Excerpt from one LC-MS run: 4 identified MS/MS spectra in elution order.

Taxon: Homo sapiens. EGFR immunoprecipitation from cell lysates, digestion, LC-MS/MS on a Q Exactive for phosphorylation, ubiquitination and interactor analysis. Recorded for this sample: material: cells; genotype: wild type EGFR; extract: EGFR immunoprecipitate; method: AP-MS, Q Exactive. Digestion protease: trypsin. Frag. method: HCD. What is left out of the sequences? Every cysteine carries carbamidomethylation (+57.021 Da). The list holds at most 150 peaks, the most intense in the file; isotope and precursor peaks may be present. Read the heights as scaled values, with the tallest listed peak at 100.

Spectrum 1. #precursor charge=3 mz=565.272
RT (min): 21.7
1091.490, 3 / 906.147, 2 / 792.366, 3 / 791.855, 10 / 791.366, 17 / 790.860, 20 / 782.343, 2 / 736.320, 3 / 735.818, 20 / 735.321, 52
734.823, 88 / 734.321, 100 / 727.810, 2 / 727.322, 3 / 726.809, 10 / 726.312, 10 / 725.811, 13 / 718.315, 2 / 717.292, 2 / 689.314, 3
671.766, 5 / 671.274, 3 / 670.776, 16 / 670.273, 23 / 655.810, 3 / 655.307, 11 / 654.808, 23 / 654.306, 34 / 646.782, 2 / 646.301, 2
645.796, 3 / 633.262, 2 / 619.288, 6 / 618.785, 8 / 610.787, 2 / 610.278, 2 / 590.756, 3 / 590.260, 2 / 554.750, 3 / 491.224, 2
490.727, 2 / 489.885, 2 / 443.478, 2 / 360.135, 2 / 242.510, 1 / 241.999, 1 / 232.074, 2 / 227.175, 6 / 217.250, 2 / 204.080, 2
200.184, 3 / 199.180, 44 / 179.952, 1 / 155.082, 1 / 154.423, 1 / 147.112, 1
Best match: IICAQQCSGRCRGK (very strong)
PTMs: only the fixed ones; Matched intensity: 83%; Protein match: Epidermal growth factor receptor (EGFR, P00533)
Fragment ions:
147.112 → y1
199.180 → a2
200.184 → a2 isotope
204.080 → internal-CA-CO
227.175 → b2
232.074 → internal-CA
360.135 → internal-CAQ
489.885 → y12+++
490.727 → y8++
491.224 → y8++ isotope
610.278 → y10-NH3++
618.785 → y10++
619.288 → y10++ isotope
645.796 → y11-NH3++
646.301 → y11-NH3++ isotope
654.306 → y11++
654.808 → y11++ isotope
655.307 → y11++ 2nd isotope
655.810 → y11++ 3rd isotope
725.811 → y12-NH3++
726.312 → y12-NH3++ isotope
726.809 → y12-NH3++ 2nd isotope
734.321 → y12++
734.823 → y12++ isotope
735.321 → y12++ 2nd isotope
735.818 → y12++ 3rd isotope
782.343 → y13-NH3++
790.860 → y13++
791.366 → y13++ isotope
1091.490 → y9-NH3

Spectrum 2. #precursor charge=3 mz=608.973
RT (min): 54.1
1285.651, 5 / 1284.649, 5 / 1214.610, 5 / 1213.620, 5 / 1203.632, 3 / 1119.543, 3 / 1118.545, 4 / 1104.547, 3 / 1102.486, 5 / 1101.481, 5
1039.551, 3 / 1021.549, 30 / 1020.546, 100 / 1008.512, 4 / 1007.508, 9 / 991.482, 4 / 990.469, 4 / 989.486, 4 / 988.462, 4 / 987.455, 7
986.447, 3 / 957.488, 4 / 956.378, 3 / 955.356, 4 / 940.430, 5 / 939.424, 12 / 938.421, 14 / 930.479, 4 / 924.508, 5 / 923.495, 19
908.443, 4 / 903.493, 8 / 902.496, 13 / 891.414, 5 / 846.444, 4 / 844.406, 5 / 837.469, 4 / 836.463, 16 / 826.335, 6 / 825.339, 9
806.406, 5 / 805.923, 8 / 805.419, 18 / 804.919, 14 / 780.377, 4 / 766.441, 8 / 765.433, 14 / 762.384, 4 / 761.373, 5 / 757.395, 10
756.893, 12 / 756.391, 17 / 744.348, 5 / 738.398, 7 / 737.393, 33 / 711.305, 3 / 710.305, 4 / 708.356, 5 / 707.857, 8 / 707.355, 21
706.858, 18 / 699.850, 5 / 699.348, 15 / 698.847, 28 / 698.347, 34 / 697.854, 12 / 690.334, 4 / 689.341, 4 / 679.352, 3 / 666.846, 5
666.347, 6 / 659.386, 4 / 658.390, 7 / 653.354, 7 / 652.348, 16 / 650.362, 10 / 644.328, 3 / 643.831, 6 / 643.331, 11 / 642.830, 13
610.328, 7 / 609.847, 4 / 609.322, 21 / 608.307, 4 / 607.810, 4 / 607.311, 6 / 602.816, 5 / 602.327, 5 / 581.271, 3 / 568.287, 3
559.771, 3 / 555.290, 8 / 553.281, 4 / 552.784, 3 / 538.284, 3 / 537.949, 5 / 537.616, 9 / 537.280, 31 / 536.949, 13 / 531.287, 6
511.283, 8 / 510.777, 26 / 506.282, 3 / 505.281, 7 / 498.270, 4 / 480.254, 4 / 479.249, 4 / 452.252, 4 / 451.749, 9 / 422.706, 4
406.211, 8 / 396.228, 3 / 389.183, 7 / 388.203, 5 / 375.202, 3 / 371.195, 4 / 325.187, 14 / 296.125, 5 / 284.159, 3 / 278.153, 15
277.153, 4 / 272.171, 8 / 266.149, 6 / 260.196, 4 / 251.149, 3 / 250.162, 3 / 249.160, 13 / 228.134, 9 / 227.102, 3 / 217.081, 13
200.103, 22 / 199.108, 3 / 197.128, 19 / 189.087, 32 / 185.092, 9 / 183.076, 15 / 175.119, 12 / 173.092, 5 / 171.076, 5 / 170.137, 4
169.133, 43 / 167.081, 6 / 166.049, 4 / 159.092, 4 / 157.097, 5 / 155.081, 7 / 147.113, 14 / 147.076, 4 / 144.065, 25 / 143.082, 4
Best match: DTPVQASSHHLFVQMK (very strong)
PTMs: none; Matched intensity: 37%; Protein match: Dedicator of cytokinesis protein 4 (DOCK4, Q8N1I0)
Fragment ions:
147.113 → y1
189.087 → a2
217.081 → b2
278.153 → y2
296.125 → b3-H2O
325.187 → internal-PVQ
375.202 → internal-FVQ
388.203 → y3-H2O
389.183 → y3-NH3
406.211 → y3
451.749 → y7++
452.252 → y7++ isotope
505.281 → y4
506.282 → y4 isotope
536.949 → y14+++
607.311 → y10++
607.810 → y10++ isotope
608.307 → y10++ 2nd isotope
642.830 → y11++
643.331 → y11++ isotope
643.831 → y11++ 2nd isotope
644.328 → y11++ 3rd isotope
652.348 → y5
653.354 → y5 isotope
697.854 → y12-H2O++
698.347 → y12-NH3++
698.847 → y12-NH3++ isotope
699.348 → y12-NH3++ 2nd isotope
699.850 → y12-NH3++ 3rd isotope
706.858 → y12++
707.355 → y12++ isotope
707.857 → y12++ 2nd isotope
708.356 → y12++ 3rd isotope
756.391 → y13++
756.893 → y13++ isotope
757.395 → y13++ 2nd isotope
765.433 → y6
766.441 → y6 isotope
804.919 → y14++
805.419 → y14++ isotope
805.923 → y14++ 2nd isotope
846.444 → y15-H2O++
902.496 → y7
903.493 → y7 isotope
1039.551 → y8
1213.620 → y10
1284.649 → y11
1285.651 → y11 isotope

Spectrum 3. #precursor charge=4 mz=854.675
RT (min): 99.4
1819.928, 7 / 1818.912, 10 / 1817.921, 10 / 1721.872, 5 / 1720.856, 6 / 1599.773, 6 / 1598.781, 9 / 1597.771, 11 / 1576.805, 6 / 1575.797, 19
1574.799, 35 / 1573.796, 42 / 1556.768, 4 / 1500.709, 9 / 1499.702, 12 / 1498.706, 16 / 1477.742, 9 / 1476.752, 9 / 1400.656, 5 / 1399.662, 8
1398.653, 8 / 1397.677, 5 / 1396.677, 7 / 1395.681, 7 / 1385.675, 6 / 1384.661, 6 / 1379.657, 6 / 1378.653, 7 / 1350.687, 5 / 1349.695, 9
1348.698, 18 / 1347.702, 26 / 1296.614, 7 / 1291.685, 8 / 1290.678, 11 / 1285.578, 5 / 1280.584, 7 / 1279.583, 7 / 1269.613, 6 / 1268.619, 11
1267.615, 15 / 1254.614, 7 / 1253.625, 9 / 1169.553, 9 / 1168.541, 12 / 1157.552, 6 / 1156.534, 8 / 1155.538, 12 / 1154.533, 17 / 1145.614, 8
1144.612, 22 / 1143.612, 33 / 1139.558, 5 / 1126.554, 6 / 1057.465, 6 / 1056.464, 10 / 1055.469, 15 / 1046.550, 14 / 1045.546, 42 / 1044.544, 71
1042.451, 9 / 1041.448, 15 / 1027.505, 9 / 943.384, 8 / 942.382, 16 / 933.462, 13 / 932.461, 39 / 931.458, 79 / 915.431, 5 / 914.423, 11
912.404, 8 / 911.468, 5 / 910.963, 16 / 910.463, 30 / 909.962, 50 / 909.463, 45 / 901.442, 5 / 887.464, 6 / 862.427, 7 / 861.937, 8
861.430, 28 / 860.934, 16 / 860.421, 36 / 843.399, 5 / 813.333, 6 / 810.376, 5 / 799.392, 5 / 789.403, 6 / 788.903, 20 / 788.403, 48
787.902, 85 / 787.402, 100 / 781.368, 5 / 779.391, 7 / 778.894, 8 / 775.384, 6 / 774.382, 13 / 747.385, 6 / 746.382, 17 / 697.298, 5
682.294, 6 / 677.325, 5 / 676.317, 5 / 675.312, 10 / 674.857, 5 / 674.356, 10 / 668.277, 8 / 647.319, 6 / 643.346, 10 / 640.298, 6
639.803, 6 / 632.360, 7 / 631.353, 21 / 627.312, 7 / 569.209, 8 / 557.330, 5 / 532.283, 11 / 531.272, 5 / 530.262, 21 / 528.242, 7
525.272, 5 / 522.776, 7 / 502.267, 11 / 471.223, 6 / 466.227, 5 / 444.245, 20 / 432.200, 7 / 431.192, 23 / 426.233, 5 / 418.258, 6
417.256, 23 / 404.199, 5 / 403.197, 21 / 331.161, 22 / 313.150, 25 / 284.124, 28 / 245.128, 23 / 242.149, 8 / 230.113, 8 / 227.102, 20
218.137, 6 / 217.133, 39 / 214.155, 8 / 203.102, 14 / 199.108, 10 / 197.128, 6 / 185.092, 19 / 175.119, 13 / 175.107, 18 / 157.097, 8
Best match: TTQLIEMLHADMNVPFPEGFVIANDVDNKR via the M+1 peak (strong)
PTMs: none; Matched intensity: 77%; Protein match: RNA cytosine C(5)-methyltransferase NSUN2 (NSUN2, Q08J23)
Fragment ions:
175.107 → a2
175.119 → y1
185.092 → b2-H2O
197.128 → internal-VP
199.108 → internal-PE-CO
203.102 → b2
214.155 → internal-QL-CO
217.133 → internal-PF-CO
218.137 → internal-PF-CO isotope
227.102 → internal-PE
230.113 → internal-TQ
242.149 → internal-QL
245.128 → internal-PF
284.124 → internal-PEG
313.150 → b3-H2O
331.161 → b3
417.256 → y3
418.258 → y3 isotope
426.233 → b4-H2O
431.192 → internal-FPEG
444.245 → b4
471.223 → internal-PFPE
522.776 → y9++
525.272 → y14+++
528.242 → internal-PFPEG
530.262 → internal-PEGFV
532.283 → y4
557.330 → b5
627.312 → b11++
631.353 → y5
632.360 → y5 isotope
643.346 → internal-PEGFVI
674.356 → y12++
674.857 → y12++ isotope
675.312 → internal-PFPEGF
676.317 → internal-PFPEGF isotope
746.382 → y6
747.385 → y6 isotope
778.894 → y14-NH3++
779.391 → y14-NH3++ isotope
787.402 → y14++
787.902 → y14++ isotope
788.403 → y14++ 2nd isotope
788.903 → y14++ 3rd isotope
799.392 → b14++
843.399 → y7-NH3
860.421 → y7
860.934 → y15++
861.430 → y15++ isotope
861.937 → y15++ 2nd isotope
909.463 → y16++
909.962 → y16++ isotope
910.463 → y16++ 2nd isotope
910.963 → y16++ 3rd isotope
931.458 → y8
932.461 → y8 isotope
933.462 → y8 2nd isotope
1044.544 → y9
1045.546 → y9 isotope
1046.550 → y9 2nd isotope
1143.612 → y10
1144.612 → y10 isotope
1145.614 → y10 2nd isotope
1253.625 → b11
1290.678 → y11
1291.685 → y11 isotope
1347.702 → y12
1348.698 → y12 isotope
1349.695 → y12 2nd isotope
1384.661 → b12
1385.675 → b12 isotope
1476.752 → y13
1498.706 → b13
1499.702 → b13 isotope
1500.709 → b13 2nd isotope
1573.796 → y14
1574.799 → y14 isotope
1575.797 → y14 2nd isotope
1576.805 → y14 3rd isotope
1597.771 → b14
1598.781 → b14 isotope
1599.773 → b14 2nd isotope
1720.856 → y15
1721.872 → y15 isotope
1817.921 → y16
1818.912 → y16 isotope
1819.928 → y16 2nd isotope

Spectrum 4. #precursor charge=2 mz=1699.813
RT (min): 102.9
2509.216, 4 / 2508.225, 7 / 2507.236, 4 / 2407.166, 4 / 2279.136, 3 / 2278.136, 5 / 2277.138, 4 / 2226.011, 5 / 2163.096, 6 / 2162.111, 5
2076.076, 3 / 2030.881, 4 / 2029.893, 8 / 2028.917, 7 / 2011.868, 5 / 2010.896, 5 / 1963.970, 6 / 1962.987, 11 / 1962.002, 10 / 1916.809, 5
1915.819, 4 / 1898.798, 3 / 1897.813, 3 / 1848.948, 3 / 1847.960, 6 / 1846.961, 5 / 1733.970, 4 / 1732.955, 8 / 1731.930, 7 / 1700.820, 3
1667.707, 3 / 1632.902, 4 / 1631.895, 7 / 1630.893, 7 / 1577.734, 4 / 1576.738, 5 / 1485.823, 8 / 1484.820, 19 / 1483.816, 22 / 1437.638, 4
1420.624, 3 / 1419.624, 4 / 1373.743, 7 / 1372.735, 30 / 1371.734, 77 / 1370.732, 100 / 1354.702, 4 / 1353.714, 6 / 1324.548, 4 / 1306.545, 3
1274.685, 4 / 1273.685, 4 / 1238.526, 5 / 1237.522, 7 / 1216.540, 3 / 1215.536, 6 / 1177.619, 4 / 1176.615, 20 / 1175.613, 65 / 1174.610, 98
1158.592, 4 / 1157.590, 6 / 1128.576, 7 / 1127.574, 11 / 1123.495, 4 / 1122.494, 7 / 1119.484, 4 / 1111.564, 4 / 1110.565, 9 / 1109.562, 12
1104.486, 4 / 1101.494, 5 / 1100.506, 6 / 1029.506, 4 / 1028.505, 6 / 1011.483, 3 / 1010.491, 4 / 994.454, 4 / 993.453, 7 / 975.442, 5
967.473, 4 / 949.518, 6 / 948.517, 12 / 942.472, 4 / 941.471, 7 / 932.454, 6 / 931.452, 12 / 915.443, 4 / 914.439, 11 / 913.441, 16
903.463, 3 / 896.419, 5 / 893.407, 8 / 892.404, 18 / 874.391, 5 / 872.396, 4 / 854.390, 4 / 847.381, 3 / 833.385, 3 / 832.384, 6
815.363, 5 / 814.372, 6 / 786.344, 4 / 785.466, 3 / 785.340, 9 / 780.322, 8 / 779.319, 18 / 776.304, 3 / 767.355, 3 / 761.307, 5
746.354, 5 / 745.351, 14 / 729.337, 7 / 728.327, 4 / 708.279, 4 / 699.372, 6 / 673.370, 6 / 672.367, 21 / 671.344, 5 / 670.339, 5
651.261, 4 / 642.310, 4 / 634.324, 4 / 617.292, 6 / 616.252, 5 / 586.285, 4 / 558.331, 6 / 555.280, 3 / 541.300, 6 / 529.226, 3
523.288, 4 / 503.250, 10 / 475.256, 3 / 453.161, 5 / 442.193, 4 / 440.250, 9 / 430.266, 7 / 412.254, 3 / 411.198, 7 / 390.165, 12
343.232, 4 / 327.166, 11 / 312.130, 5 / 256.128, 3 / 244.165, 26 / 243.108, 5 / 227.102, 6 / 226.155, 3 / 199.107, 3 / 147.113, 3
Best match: YSSDPTGALTEDSIDDTFLPVPEYINQSVPK (very strong)
PTMs: none; Matched intensity: 72%; Protein match: Epidermal growth factor receptor (EGFR, P00533)
Fragment ions:
147.113 → y1
199.107 → internal-PT
226.155 → y2-H2O
227.102 → internal-PE
243.108 → internal-NQ
244.165 → y2
256.128 → internal-PTG
327.166 → internal-PTGA
343.232 → y3
390.165 → internal-PEY
412.254 → y4-H2O
430.266 → y4
440.250 → internal-PTGAL
453.161 → b4
503.250 → internal-PEYI
541.300 → y5-NH3
558.331 → y5
586.285 → internal-PVPEY
617.292 → internal-PEYIN
651.261 → b6
672.367 → y6
673.370 → y6 isotope
699.372 → internal-PVPEYI
708.279 → b7
745.351 → internal-PEYINQ
746.354 → internal-PEYINQ isotope
761.307 → b8-H2O
779.319 → b8
780.322 → b8 isotope
874.391 → b9-H2O
892.404 → b9
893.407 → b9 isotope
948.517 → y8
949.518 → y8 isotope
975.442 → b10-H2O
993.453 → b10
994.454 → b10 isotope
1104.486 → b11-H2O
1122.494 → b11
1123.495 → b11 isotope
1157.590 → y10-NH3
1158.592 → y10-NH3 isotope
1174.610 → y10
1175.613 → y10 isotope
1176.615 → y10 2nd isotope
1177.619 → y10 3rd isotope
1237.522 → b12
1238.526 → b12 isotope
1273.685 → y11
1274.685 → y11 isotope
1306.545 → b13-H2O
1324.548 → b13
1353.714 → y12-NH3
1370.732 → y12
1371.734 → y12 isotope
1372.735 → y12 2nd isotope
1373.743 → y12 3rd isotope
1419.624 → b14-H2O
1420.624 → b14-H2O isotope
1437.638 → b14
1483.816 → y13
1484.820 → y13 isotope
1485.823 → y13 2nd isotope
1630.893 → y14
1631.895 → y14 isotope
1632.902 → y14 2nd isotope
1667.707 → b16
1731.930 → y15
1846.961 → y16
1847.960 → y16 isotope
1897.813 → b18-H2O
1915.819 → b18
1916.809 → b18 isotope
1962.002 → y17
2010.896 → b19-H2O
2028.917 → b19
2162.111 → y19
2277.138 → y20
2278.136 → y20 isotope
2279.136 → y20 2nd isotope
2507.236 → y22
2508.225 → y22 isotope
2509.216 → y22 2nd isotope